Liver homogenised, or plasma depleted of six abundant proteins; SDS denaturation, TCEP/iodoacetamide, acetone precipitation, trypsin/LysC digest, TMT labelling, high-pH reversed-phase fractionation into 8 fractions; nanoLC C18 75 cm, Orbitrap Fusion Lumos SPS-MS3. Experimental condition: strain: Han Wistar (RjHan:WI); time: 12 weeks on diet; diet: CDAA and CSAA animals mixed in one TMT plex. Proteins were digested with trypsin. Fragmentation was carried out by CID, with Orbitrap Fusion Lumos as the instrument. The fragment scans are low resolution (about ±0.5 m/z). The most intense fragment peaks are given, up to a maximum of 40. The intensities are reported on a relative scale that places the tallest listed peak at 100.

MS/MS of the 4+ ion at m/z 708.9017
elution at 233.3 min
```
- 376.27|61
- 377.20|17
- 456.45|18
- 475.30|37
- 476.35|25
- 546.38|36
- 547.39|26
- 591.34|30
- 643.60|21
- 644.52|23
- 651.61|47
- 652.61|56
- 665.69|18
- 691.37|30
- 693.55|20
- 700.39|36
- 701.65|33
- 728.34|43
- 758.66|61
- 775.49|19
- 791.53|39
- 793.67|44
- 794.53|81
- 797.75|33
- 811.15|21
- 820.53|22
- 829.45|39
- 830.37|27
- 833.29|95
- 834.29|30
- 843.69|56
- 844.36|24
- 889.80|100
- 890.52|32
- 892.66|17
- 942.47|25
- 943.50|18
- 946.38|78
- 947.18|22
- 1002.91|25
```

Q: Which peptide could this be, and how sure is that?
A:
* [+229.1629]-MVEEILK[+229.1629]YEALLLTHESSIR	99%

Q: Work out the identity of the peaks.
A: 889.80 = b11 2+; 833.29 = b10 2+; 946.38 = b12 2+; 651.61 = b7 2+; 728.34 = y6; 829.45 = y7; 797.75 = b9 2+; 591.34 = y5; 830.37 = y7 isotope; 942.47 = y8; 1002.91 = b13 2+; 943.50 = y8 isotope

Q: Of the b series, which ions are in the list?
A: b7, b9, b10, b11, b12 and b13.

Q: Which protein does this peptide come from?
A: Fibrinogen gamma chain (Fgg, P02680), residues 115 to 134.

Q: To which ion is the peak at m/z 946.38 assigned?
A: m/z 946.38, ion b12 2+, the first 12 residues (MVEEILKYEALL), charge 2+.